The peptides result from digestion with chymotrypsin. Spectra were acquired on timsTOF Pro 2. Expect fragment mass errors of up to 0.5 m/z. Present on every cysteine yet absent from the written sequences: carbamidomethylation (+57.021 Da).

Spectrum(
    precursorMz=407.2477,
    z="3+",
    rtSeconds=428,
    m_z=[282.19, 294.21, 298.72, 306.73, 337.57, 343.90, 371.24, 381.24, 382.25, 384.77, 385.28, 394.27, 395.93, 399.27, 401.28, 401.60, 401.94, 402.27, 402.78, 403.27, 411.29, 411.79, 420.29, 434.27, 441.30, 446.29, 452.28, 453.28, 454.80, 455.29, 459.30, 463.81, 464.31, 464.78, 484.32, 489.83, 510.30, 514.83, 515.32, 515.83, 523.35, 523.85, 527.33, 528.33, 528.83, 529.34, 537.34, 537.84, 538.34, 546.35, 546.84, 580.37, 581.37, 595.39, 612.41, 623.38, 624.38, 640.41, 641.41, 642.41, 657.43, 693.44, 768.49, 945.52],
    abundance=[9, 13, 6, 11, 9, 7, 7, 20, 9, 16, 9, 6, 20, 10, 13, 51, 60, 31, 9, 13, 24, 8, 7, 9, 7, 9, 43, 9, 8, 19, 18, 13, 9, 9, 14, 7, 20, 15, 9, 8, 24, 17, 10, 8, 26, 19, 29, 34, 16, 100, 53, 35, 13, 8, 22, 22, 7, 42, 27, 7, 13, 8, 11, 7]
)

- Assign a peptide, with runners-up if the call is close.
  1. KNRQIKASFK	near certain, 99%

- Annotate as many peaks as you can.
  546.35 y9²⁺, 401.60 precursor-H2O³⁺, 452.28 y4, 640.41 b5, 580.37 y5, 537.34 b9²⁺ or y9-H2O²⁺, 411.29 y7²⁺ or b7-H2O²⁺, 381.24 y3, 510.30 b4-NH3, 384.77 b6²⁺, 581.37 y5 iso1, 294.21 y2, 463.81 b8²⁺, 768.49 b6, 527.33 b4, 399.27 b3, 434.27 y4-H2O, 453.28 y4 iso1, 693.44 y6, 371.24 a3, 420.29 b7²⁺

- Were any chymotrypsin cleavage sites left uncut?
  Yes, 1; the enzyme did not cut after F9.

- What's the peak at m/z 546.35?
  What appears at m/z 546.35 is y9²⁺, namely the last 9 residues (NRQIKASFK), charge 2+.